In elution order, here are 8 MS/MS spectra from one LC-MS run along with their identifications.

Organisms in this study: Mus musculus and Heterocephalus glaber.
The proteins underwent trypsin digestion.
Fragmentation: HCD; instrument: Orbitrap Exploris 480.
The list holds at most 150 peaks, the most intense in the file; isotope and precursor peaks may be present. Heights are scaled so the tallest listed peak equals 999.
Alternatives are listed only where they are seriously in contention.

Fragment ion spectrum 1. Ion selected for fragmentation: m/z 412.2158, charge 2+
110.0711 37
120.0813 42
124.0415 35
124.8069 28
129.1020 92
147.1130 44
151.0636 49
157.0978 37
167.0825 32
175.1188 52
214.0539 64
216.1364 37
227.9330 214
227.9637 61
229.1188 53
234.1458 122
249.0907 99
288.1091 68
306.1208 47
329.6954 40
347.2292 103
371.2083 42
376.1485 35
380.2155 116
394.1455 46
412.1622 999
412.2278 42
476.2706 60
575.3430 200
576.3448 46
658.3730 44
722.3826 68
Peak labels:
y1 +K: 147.1130
y2 +S: 234.1458
y3 +I: 347.2292
y4 +E: 476.2706
y5 +V: 575.3430
y6 +M[Oxidation]: 722.3826
b2 +TM[Oxidation]: 249.0907
y1-H2O: 129.1020
y2-H2O: 216.1364
y6-CH4SO: 658.3730
p-CH4SO++: 380.2155
y5 13C: 576.3448
Peptide: TM[Oxidation]VEISK, very strong, 99%
Calculated monoisotopic mass: 822.4157 Da | Share of listed intensity explained: 34% | Source protein: Tetratricopeptide repeat protein 38 (Ttc38, A0AAX6T164) | Observed mass: 822.417 Da

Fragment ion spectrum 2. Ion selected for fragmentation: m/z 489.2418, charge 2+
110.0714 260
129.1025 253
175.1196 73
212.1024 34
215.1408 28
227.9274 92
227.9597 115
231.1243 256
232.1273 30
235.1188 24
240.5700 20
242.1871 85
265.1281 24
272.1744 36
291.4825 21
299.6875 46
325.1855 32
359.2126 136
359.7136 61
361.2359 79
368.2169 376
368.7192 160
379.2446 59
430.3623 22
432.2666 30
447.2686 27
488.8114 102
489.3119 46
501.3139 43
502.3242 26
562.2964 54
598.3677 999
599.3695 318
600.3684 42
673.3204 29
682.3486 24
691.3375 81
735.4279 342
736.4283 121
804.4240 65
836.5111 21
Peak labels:
y1 +R: 175.1196
y4 +SGK: 447.2686
y5 +D: 562.2964
y6 +E: 691.3375
y7 +I: 804.4240
Peptide: [Acetyl]-MIEDSGKR, strong, 90%
Calculated monoisotopic mass: 976.4648 Da | Share of listed intensity explained: 6% | Observed mass: 976.469 Da

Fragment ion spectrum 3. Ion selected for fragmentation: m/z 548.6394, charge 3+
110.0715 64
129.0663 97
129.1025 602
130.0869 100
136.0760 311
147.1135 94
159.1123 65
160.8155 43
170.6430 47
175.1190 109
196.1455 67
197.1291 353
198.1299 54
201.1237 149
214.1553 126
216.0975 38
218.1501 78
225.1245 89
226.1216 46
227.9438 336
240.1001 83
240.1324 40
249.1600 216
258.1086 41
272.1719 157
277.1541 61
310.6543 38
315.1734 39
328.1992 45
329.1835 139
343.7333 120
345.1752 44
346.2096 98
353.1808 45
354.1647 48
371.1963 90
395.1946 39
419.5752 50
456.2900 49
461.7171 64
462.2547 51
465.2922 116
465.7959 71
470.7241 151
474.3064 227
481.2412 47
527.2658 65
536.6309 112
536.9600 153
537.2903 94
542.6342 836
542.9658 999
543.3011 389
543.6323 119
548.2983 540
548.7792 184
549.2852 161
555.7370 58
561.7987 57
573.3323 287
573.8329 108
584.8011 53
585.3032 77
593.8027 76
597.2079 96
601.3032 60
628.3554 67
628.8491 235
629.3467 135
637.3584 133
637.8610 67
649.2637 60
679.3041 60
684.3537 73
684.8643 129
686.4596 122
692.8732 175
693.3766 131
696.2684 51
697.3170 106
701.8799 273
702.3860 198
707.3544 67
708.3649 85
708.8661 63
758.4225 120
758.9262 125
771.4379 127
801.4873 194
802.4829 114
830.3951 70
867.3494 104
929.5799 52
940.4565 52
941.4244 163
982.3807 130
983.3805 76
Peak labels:
y1 +K: 147.1135
y2 +A: 218.1501
y3 +Q: 346.2096
y4 +K: 474.3064
y6 +LV: 686.4596
y6++: 343.7333
y7 +D: 801.4873
y8 +K: 929.5799
y8++: 465.2922
y10++ +SE: 573.3323
y11++ +Q: 637.3584
y12++ +E: 701.8799
y13++ +L: 758.4225
b3 +QLE: 371.1963
y1-H2O: 129.1025
y1-NH3: 130.0869
y2-NH3: 201.1237
y3-H2O: 328.1992
y3-NH3: 329.1835
y8-H2O++: 456.2900
y11-H2O++: 628.3554
y11-NH3++: 628.8491
y12-H2O++: 692.8732
b2-NH3: 225.1245
b3-H2O: 353.1808
b3-NH3: 354.1647
b4-H2O: 481.2412
b6-H2O: 697.3170
b8-NH3: 941.4244
b8-H2O++: 470.7241
b9-H2O++: 527.2658
a2: 214.1553
p-H2O+++: 542.6342
p-NH3+++: 542.9658
internal-QS: 216.0975
internal-EQ-H2O: 240.1001
internal-EQ: 258.1086
internal-SEK: 345.1752
y8++ 13C: 465.7959
p-NH3+++ 13C: 543.3011
p-NH3+++ 13C2: 543.6323
y10++ 13C: 573.8329
y11-NH3++ 13C: 629.3467
y11++ 13C: 637.8610
y12-H2O++ 13C: 693.3766
y12++ 13C: 702.3860
y13++ 13C: 758.9262
Peptide: QLEQSEKDLVKQAK, very strong, 99%
Calculated monoisotopic mass: 1642.8890 Da | Share of listed intensity explained: 59% | Observed mass: 1642.896 Da

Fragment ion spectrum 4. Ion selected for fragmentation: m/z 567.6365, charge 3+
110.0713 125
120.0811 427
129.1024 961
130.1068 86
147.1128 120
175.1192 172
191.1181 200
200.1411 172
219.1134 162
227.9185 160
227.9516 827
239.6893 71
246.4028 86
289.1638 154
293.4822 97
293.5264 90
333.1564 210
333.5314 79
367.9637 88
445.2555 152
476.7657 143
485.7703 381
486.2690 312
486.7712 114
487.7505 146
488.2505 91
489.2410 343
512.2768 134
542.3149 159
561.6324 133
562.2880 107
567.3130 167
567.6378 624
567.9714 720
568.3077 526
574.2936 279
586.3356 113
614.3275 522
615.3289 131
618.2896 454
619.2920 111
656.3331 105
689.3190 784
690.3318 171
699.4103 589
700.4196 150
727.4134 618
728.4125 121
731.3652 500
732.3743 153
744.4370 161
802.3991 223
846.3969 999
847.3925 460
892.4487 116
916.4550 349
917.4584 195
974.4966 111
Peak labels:
y1 +R: 175.1192
y2 +N: 289.1638
y4 +AE: 489.2410
y5 +E: 618.2896
y6 +L: 731.3652
y7 +D: 846.3969
y8 +K: 974.4966
y8++: 487.7505
b5: 614.3275
b6 +L: 727.4134
b8++ +KD: 485.7703
b9++ +L: 542.3149
b3-H2O++: 191.1181
b8-H2O++: 476.7657
a5: 586.3356
p-H2O+++: 561.6324
p+++: 567.6378
b8++ 13C: 486.2690
b8++ 13C2: 486.7712
y8++ 13C: 488.2505
p+++ 13C: 567.9714
p+++ 13C2: 568.3077
b5 13C: 615.3289
y5 13C: 619.2920
b6 13C: 728.4125
y6 13C: 732.3743
Peptide: LRESQLKDLEAENR, very strong, 99%
Calculated monoisotopic mass: 1699.8853 Da | Share of listed intensity explained: 50% | Observed mass: 1699.888 Da

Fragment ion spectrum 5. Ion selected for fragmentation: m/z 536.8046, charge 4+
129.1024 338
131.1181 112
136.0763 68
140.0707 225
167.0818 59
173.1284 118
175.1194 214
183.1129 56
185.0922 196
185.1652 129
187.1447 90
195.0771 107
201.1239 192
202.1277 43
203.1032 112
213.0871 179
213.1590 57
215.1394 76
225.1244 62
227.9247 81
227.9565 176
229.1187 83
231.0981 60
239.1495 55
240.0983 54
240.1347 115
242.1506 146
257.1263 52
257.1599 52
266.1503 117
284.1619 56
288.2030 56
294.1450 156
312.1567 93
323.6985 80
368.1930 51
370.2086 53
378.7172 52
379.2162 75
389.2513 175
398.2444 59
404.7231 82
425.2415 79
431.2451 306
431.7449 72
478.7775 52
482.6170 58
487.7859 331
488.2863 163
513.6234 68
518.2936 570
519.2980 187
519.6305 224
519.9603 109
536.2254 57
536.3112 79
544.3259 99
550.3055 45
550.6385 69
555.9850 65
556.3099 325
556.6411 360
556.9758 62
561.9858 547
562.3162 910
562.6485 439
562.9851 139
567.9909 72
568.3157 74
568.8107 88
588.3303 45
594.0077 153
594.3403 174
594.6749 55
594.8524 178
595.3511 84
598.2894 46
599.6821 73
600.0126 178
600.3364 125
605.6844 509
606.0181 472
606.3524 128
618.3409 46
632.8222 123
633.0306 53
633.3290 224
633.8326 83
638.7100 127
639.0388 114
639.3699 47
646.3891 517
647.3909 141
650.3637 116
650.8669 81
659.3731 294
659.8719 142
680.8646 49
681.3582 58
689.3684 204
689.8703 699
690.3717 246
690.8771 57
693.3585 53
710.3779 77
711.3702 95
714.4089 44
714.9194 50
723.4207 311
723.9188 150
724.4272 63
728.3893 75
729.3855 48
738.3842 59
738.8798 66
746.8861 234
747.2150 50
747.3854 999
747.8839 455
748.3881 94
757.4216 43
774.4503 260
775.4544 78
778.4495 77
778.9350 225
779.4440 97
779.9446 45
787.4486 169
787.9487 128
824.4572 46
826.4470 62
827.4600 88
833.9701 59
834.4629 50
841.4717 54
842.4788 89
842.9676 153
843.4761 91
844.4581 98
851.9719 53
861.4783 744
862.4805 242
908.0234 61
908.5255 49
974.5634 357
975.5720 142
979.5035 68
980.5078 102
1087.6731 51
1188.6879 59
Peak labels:
y1 +R: 175.1194
y2 +I: 288.2030
y3 +T: 389.2513
y4 +E: 518.2936
y5 +K: 646.3891
y5++: 323.6985
y6 +Q: 774.4503
y7 +S: 861.4783
y7++: 431.2451
y8 +L: 974.5634
y8++: 487.7859
y9++ +I: 544.3259
y10 +T: 1188.6879
y10++: 594.8524
y11++ +E: 659.3731
y12++ +K: 723.4207
y12+++: 482.6170
y13++ +Q: 787.4486
y14+++ +Q: 567.9909
y15++ +L: 908.0234
y15+++: 605.6844
y16+++ +V: 638.7100
b2 +ET: 231.0981
b7: 827.4600
y6-NH3: 757.4216
y6-NH3++: 379.2162
y7-NH3: 844.4581
y8-H2O++: 478.7775
y11-H2O++: 650.3637
y12-H2O++: 714.4089
y13-H2O++: 778.4495
y13-NH3++: 778.9350
y14-H2O++: 842.4788
y14-NH3++: 842.9676
b2-H2O: 213.0871
b3-H2O: 312.1567
b4-H2O: 425.2415
b6-H2O: 681.3582
a2: 203.1032
internal-TV-CO: 173.1284
internal-TV-H2O: 183.1129
internal-VL-CO: 185.1652
internal-TI-CO: 187.1447
internal-TV: 201.1239
internal-VL: 213.1590
internal-TI: 215.1394
internal-LQ: 242.1506
internal-QQ: 257.1263
internal-QK: 257.1599
internal-LQQ: 370.2086
internal-TV 13C: 202.1277
y7++ 13C: 431.7449
y8++ 13C: 488.2863
y4 13C: 519.2980
y10++ 13C: 595.3511
y15+++ 13C: 606.0181
y15+++ 13C2: 606.3524
y16+++ 13C: 639.0388
y16+++ 13C2: 639.3699
y5 13C: 647.3909
y11-H2O++ 13C: 650.8669
y11++ 13C: 659.8719
y12++ 13C: 723.9188
y12++ 13C2: 724.4272
y6 13C: 775.4544
y13++ 13C: 787.9487
y14-NH3++ 13C: 843.4761
y7 13C: 862.4805
y15++ 13C: 908.5255
y8 13C: 975.5720
Peptide: ETVLQQKETILSQKETIR, very strong, 99%
Calculated monoisotopic mass: 2143.1848 Da | Share of listed intensity explained: 48% | Observed mass: 2143.189 Da

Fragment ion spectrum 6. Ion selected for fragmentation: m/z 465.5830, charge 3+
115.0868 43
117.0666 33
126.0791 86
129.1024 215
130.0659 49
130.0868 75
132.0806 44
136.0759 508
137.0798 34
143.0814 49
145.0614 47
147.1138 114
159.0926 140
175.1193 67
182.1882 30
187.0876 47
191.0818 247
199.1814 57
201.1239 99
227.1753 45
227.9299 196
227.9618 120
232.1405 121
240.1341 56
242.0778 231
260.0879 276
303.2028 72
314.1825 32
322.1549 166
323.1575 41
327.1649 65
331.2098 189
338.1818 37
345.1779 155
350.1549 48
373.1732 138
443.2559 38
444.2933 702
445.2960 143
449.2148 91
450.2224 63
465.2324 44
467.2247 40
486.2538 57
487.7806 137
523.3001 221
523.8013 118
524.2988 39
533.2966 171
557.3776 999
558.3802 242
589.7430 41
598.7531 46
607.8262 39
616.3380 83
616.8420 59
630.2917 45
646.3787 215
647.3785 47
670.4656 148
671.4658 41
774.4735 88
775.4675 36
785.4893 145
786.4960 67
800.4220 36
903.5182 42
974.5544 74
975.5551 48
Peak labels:
y1 +K: 147.1138
y3 +GV: 303.2028
y5 +TE: 533.2966
y6 +I: 646.3787
y7 +K: 774.4735
y8 +E: 903.5182
y9 +A: 974.5544
y9++: 487.7806
y10++ +A: 523.3001
y11++ +W: 616.3380
b2 +YW: 350.1549
y1-H2O: 129.1024
y1-NH3: 130.0868
y8-H2O++: 443.2559
y11-NH3++: 607.8262
a2: 322.1549
imm(Y): 136.0759
imm(W): 159.0926
imm(Y) 13C: 137.0798
a2 13C: 323.1575
y10++ 13C: 523.8013
y10++ 13C2: 524.2988
y11++ 13C: 616.8420
y6 13C: 647.3785
y9 13C: 975.5551
Peptide: YWAAEKITEGVK, very strong, 99%
Calculated monoisotopic mass: 1393.7242 Da | Share of listed intensity explained: 34% | Observed mass: 1393.727 Da
Another precursor seems to contribute: GSDIIIVGR (2+, m/z 465.27): b2 145.0614, y1 175.1193, y2 232.1405, b3 260.0879, y3 331.2098, b4 373.1732, y4 444.2933, b5 486.2538, y5 557.3776, y6 670.4656, y7 785.4893

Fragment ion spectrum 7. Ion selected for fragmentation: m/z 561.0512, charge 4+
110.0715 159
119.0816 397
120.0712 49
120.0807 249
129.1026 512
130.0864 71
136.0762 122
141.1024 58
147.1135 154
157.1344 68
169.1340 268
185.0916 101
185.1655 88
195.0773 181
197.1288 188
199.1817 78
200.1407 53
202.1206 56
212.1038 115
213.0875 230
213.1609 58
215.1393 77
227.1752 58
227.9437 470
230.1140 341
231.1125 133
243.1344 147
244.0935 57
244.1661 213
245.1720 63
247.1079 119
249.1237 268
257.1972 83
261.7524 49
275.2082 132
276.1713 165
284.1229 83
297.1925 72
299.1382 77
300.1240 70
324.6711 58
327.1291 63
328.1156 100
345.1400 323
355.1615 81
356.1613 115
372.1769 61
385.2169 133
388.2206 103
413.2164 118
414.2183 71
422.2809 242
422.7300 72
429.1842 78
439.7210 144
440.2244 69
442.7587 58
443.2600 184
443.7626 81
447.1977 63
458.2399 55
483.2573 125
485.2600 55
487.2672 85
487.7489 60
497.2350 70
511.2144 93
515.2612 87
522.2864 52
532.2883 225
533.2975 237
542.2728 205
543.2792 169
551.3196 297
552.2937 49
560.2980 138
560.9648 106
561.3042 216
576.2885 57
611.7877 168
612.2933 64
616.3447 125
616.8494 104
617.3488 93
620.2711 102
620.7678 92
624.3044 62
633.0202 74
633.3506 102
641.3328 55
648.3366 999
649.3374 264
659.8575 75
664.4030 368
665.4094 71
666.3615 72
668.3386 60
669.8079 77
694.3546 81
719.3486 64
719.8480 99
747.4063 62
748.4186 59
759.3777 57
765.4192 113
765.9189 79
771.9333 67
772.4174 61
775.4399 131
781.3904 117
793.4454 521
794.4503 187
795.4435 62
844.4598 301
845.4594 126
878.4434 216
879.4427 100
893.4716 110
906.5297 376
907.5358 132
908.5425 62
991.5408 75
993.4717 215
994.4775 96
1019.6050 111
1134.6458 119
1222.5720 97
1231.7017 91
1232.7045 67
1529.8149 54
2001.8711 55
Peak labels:
y1 +K: 147.1135
y2 +K: 275.2082
y3 +F: 422.2809
y4 +E: 551.3196
y5 +I: 664.4030
y6 +E: 793.4454
y7 +L: 906.5297
y8 +I: 1019.6050
y9 +D: 1134.6458
y10 +P: 1231.7017
y10++: 616.3447
y11++ +S: 659.8575
y13 +PN: 1529.8149
y13++: 765.4192
y17+++: 633.0202
b2 +TQ: 230.1140
b3 +D: 345.1400
b6 +PAK: 641.3328
b12: 1222.5720
b12++: 611.7877
b13++ +I: 668.3386
y1-H2O: 129.1026
y1-NH3: 130.0864
y2-H2O: 257.1972
y6-H2O: 775.4399
y6-H2O++: 388.2206
b2-H2O: 212.1038
b2-NH3: 213.0875
b3-H2O: 327.1291
b3-NH3: 328.1156
b6-NH3: 624.3044
b7-H2O: 694.3546
b10-NH3: 993.4717
b10-NH3++: 497.2350
a2: 202.1206
internal-DPA: 284.1229
internal-PAK: 297.1925
internal-PNS: 299.1382
internal-EIE: 372.1769
internal-LEIE: 485.2600
internal-PNSPD: 511.2144
imm(F): 120.0807
b12++ 13C: 612.2933
y10++ 13C: 616.8494
y10++ 13C2: 617.3488
y17+++ 13C: 633.3506
y5 13C: 665.4094
y13++ 13C: 765.9189
y6 13C: 794.4503
y7 13C: 907.5358
y7 13C2: 908.5425
b10-NH3 13C: 994.4775
y10 13C: 1232.7045
Peptide: TQDPAKAPNSPDILEIEFKK, very strong, 99%
Calculated monoisotopic mass: 2240.1689 Da | Share of listed intensity explained: 43% | Observed mass: 2240.176 Da

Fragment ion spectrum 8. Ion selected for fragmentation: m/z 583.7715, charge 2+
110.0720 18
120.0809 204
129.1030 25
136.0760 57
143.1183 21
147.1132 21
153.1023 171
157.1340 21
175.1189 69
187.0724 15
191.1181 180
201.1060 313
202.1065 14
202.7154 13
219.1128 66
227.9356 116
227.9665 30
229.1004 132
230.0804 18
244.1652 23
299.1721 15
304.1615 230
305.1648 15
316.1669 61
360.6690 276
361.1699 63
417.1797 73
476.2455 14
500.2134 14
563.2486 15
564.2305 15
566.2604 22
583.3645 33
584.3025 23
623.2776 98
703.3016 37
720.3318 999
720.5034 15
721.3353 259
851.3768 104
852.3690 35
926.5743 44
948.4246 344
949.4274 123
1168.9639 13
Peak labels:
y1 +R: 175.1189
y2 +E: 304.1615
y4 +FD: 566.2604
y5 +G: 623.2776
y6 +P: 720.3318
y6++: 360.6690
y7 +M: 851.3768
y8 +P: 948.4246
b2 +AF: 219.1128
b3 +P: 316.1669
y6-NH3: 703.3016
y7-H2O++: 417.1797
a2: 191.1181
internal-PM-CO: 201.1060
internal-PM: 229.1004
imm(F): 120.0809
y2 13C: 305.1648
y6++ 13C: 361.1699
y6 13C: 721.3353
y8 13C: 949.4274
Peptide: AFPMPGFDER, very strong, 99%
Calculated monoisotopic mass: 1165.5226 Da | Share of listed intensity explained: 82% | Observed mass: 1165.528 Da